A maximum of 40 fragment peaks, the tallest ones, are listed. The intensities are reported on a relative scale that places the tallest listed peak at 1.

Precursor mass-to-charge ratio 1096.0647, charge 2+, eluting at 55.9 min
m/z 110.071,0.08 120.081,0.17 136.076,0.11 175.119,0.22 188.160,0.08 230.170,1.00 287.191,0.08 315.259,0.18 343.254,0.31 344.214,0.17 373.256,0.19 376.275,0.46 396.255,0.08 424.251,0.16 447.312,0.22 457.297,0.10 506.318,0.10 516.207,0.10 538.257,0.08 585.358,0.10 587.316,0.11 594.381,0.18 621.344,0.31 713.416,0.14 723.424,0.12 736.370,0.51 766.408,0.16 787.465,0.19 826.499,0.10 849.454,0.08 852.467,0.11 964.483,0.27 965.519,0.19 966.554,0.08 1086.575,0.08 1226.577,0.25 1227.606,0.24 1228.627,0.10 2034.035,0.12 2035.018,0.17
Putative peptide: [TMT6plex]-LYDDIDFDIEEFAK[TMT6plex]
Probability correct: 99%
PTMs: a TMT 6/10/11-plex tag on the N-terminus and a TMT 6/10/11-plex tag on K14
Calculated monoisotopic mass: 2190.1138 Da
Error: +0.5 ppm
Intensity explained: 58%
Observed mass: 2190.115 Da
Residues the ladder does not order: F7-D8
Fragment matches:
- 376.28: y1
- 447.31: y2
- 594.38: y3
- 723.42: y4
- 852.47: y5
- 343.25: b1
- 506.32: b2
- 621.34: b3
- 736.37: b4
- 849.45: b5
- 964.48: b6
- 1226.58: b8
- 315.26: a1
- 120.08: F immonium
- 136.08: Y immonium
- 230.17: intact tag

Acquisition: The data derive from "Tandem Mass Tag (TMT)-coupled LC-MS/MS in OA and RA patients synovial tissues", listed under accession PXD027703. Species: Homo sapiens. The sample: run type: fraction series; material: synovial tissue; mixed groups: rheumatoid arthritis pools and osteoarthritis pools; extract: high pH reversed-phase peptide fraction. Enzyme used for proteolysis: trypsin. MS2 spectra: HCD, acquired on Q Exactive.